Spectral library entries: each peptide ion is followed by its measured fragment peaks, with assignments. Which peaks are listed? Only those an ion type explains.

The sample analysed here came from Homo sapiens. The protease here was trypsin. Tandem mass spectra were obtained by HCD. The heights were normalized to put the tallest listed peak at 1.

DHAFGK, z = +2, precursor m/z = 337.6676
110.07 -> 0.17 Imm-H
120.08 -> 1.00 Imm-F
129.10 -> 0.33 y1-H2O
130.09 -> 0.17 y1-NH3
147.11 -> 0.14 y1
177.10 -> 0.18 int FG-CO
181.11 -> 0.03 int HA-CO
186.12 -> 0.08 y2-H2O
187.11 -> 0.03 y2-NH3
191.12 -> 0.05 int AF-CO
204.14 -> 0.29 y2
205.10 -> 0.45 int FG
209.11 -> 0.06 int HA
219.11 -> 0.03 int AF
225.10 -> 0.21 a2
235.08 -> 0.12 b2-H2O
253.09 -> 0.74 b2
280.15 -> 0.31 y5^2
306.12 -> 0.10 b3-H2O
324.13 -> 0.31 b3
328.66 -> 0.22 p-H2O^2
351.20 -> 0.18 y3
413.20 -> 0.03 int HAFG
422.24 -> 0.48 y4
443.21 -> 0.02 a4
471.20 -> 0.06 b4
500.23 -> 0.03 a5
510.21 -> 0.04 b5-H2O
528.22 -> 0.09 b5
Estimated probability: 98%